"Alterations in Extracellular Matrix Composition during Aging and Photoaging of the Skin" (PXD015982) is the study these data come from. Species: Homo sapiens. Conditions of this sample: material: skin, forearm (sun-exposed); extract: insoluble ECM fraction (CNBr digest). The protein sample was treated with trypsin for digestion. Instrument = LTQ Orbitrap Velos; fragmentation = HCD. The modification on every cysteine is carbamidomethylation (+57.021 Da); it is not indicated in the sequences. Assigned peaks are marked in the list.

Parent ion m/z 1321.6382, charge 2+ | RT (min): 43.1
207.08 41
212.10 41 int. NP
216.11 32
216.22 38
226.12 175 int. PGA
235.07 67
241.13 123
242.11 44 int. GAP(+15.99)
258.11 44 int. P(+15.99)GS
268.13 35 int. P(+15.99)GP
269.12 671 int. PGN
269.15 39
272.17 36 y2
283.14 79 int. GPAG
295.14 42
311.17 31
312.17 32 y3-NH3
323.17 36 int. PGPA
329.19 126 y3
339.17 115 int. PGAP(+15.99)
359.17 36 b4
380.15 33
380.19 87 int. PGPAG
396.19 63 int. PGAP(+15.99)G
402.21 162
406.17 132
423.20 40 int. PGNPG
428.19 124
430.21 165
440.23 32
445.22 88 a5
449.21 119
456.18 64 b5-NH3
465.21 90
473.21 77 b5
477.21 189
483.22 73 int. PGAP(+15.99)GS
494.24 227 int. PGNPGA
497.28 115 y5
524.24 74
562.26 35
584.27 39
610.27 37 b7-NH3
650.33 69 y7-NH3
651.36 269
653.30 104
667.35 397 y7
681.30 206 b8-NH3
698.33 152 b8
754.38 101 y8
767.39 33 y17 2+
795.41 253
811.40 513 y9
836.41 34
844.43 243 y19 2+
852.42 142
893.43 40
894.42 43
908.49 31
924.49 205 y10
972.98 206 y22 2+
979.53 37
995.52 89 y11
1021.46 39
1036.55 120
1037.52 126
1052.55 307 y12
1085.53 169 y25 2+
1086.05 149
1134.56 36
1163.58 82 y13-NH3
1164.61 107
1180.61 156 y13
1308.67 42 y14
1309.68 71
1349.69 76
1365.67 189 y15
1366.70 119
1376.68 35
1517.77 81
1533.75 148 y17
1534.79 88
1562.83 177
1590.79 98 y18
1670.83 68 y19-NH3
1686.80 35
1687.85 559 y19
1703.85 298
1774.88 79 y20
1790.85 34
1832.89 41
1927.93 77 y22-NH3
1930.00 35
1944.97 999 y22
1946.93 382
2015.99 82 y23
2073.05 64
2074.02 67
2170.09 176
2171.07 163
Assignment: GFPGNPGAP(+15.99)GSPGPAGQQGAIGSP(+15.99)GPAGPR
How sure: more likely than not